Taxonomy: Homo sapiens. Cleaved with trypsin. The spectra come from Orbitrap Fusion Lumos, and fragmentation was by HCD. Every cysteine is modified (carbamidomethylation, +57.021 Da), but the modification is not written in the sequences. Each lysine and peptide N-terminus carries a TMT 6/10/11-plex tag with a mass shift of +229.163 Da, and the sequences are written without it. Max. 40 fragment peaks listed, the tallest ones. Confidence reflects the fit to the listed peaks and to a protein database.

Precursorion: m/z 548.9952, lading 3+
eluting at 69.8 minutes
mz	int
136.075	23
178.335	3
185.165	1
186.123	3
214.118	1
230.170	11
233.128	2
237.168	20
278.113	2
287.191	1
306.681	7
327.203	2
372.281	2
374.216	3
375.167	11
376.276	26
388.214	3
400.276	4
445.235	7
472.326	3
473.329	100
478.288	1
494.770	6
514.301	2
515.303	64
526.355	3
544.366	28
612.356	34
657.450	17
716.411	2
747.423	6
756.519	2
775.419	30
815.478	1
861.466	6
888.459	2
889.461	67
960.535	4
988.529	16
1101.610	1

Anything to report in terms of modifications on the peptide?
Negative.

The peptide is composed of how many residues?
Residue count: 11.

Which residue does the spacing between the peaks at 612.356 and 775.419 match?
Gap of 163.063 observed, consistent with residue mass 163.063 for tyrosine (Y).

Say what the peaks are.
136.08 -> immonium Y | 186.12 -> internal NV-CO | 214.12 -> internal NV | 230.17 -> cleaved tag | 237.17 -> y2++ | 278.11 -> internal YN | 287.19 -> b1 | 327.20 -> internal NVL | 372.28 -> a2 | 375.17 -> internal PYN | 376.28 -> y1 | 400.28 -> b2 | 473.33 -> y2 | 515.30 -> b3 | 526.36 -> y3-H2O | 544.37 -> y3 | 612.36 -> b4 | 657.45 -> y4 | 747.42 -> a5 | 756.52 -> y5 | 775.42 -> b5 | 861.47 -> a6 | 889.46 -> b6 | 960.54 -> a7 | 988.53 -> b7 | 1101.61 -> b8

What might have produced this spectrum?
GLDPYNVLAPK
How sure: near certain, 99%

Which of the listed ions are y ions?
y1, y2, y3, y4 and y5.

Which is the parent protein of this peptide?
Cytochrome c oxidase subunit 5B, mitochondrial (COX5B, P10606), residues 58 to 68.